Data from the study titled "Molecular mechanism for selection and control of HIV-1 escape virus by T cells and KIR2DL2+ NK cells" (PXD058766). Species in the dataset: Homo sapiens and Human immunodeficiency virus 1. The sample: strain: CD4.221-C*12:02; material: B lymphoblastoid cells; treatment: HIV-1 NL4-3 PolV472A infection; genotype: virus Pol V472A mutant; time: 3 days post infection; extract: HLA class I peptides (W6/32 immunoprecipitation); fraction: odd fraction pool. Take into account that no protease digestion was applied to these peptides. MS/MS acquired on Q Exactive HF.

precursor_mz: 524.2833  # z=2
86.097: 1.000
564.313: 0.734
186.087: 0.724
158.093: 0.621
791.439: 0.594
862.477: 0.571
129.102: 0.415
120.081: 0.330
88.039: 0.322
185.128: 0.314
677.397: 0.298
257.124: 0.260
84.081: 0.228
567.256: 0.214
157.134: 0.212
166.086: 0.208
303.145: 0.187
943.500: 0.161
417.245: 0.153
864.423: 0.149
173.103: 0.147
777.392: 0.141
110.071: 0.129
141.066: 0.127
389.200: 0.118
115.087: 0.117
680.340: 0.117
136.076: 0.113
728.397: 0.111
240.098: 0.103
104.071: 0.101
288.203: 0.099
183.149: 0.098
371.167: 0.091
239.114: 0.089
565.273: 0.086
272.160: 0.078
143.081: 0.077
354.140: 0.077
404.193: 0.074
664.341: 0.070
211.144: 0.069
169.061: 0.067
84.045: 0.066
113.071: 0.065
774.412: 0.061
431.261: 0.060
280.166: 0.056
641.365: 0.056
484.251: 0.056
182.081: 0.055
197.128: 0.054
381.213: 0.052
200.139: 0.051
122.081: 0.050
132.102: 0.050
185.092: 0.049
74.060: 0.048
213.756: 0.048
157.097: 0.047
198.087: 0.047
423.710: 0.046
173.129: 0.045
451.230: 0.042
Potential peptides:
1. NAANIFERL (prob. 99%)
Mods: none | Elemental formula: C46H74N14O14 | Bond coverage: 7 of 8 | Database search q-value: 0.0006 | Neutral mass: 1046.552 Da
Peak annotations: 86.097 -> imm L/I, 564.313 -> y4, 186.087 -> b2, 158.093 -> a2, 791.439 -> y6, 862.477 -> y7, 120.081 -> imm F, 677.397 -> y5, 257.124 -> b3, 417.245 -> y3, 115.087 -> int(AA-CO), 240.098 -> b3-NH3, 288.203 -> y2, 371.167 -> b4, 239.114 -> b3-H2O, 143.081 -> int(AA), 354.140 -> b4-NH3, 169.061 -> b2-NH3, 84.045 -> imm E-H2O, 774.412 -> y6-NH3, 484.251 -> b5, 132.102 -> y1
Likely co-fragmented peptide: LASPIYTHF (2+), giving 166.086 -> y1, 185.128 -> b2, 272.160 -> b3, 303.145 -> y2, 404.193 -> y3, 567.256 -> y4, 680.340 -> y5, 777.392 -> y6, 864.423 -> y7